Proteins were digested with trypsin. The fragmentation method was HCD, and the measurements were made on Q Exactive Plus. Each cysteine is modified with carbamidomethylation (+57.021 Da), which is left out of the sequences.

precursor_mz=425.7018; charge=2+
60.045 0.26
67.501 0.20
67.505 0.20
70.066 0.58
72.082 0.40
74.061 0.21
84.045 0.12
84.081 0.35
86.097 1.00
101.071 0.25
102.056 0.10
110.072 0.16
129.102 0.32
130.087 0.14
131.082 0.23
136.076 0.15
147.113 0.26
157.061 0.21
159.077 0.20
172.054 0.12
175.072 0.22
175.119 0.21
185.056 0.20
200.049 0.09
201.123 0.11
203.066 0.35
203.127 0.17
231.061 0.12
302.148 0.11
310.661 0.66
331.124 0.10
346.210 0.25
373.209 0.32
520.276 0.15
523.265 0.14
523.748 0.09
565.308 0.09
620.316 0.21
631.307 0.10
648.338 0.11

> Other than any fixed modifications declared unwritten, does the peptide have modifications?
Negative.

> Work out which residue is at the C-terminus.
K (lysine).

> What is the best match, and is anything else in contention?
{"SDQFPEK": "probable, 95%"}

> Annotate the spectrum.
147.113 y1
373.209 y3
520.276 y4
648.338 y5
203.066 b2
331.124 b3
129.102 y1-H2O
130.087 y1-NH3
631.307 y5-NH3
185.056 b2-H2O
60.045 a1
175.072 a2
70.066 imm P
84.045 imm E-H2O
84.081 imm K-NH3
101.071 imm Q
102.056 imm E

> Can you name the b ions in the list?
b2 and b3.

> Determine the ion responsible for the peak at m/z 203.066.
Peak m/z 203.066 -> b2: the first 2 residues (SD), charge 1+.

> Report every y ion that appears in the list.
y1, y3, y4 and y5.